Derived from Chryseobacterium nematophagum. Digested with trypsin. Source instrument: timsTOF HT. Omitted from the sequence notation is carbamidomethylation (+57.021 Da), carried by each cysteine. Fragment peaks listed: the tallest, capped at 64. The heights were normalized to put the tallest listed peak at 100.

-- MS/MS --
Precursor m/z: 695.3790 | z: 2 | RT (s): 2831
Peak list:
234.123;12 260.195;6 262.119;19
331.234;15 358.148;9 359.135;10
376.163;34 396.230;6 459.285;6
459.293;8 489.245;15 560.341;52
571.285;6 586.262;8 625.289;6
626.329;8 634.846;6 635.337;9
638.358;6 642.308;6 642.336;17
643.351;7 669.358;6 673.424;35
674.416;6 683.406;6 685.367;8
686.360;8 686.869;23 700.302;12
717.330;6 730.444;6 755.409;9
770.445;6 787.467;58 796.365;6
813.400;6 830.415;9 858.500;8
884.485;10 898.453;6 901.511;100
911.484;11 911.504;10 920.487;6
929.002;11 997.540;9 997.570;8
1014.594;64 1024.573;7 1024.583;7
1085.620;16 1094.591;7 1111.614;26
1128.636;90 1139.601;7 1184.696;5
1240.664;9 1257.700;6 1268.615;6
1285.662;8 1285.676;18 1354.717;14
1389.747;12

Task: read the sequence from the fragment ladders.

The precursor ion (m/z 695.3790, charge 2+) has a neutral mass of 1388.743 Da.

Beginning at water plus a proton (19.018), read the y ions from the C-terminus:
y2 260.195: +241.177 = perhaps K + L/I (order unknown)
y3 331.234: +71.039 = A
y4 459.293: +128.059 = Q
y5 560.341: +101.048 = T
y6 673.424: +113.083 = L/I
y7 787.467: +114.043 = N
y8 901.511: +114.044 = N
y9 1014.594: +113.083 = L/I
y10 1128.636: +114.042 = N
What is left from the last y ion to MH+: 261.11 = perhaps F + N (order unknown)

We read the b series from the N-terminus, starting from a proton (1.007):
b2 262.119: +261.112 = perhaps F + N (order unknown)
b3 376.163: +114.044 = N
b4 489.245: +113.082 = L/I
b6 717.330: +228.085 = perhaps M + P, or N + N (order unknown)
b7 830.415: +113.085 = L/I

These singly charged ions give only part of the sequence: {261.112}NLNNLTQA{241.177}. Each L may be isoleucine.

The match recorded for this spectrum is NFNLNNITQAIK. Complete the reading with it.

The gap of 261.112 is NF, calculated 261.111.
The gap of 241.177 is IK, calculated 241.179.
The peptide's calculated mass is 1388.741 Da.

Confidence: 99%
Peak labels: 234.123 a2, 260.195 y2, 262.119 b2, 331.234 y3, 358.148 b3-18, 359.135 b3-17, 376.163 b3, 459.293 y4, 489.245 b4, 560.341 y5, 586.262 b5-17, 638.358 y11^2+, 673.424 y6, 686.869 prec-17^2+, 700.302 b6-17, 717.330 b6, 770.445 y7-17, 787.467 y7, 830.415 b7, 884.485 y8-17, 901.511 y8, 997.570 y9-17, 1014.594 y9, 1111.614 y10-17, 1128.636 y10, 1257.700 y11-18, 1389.747 prec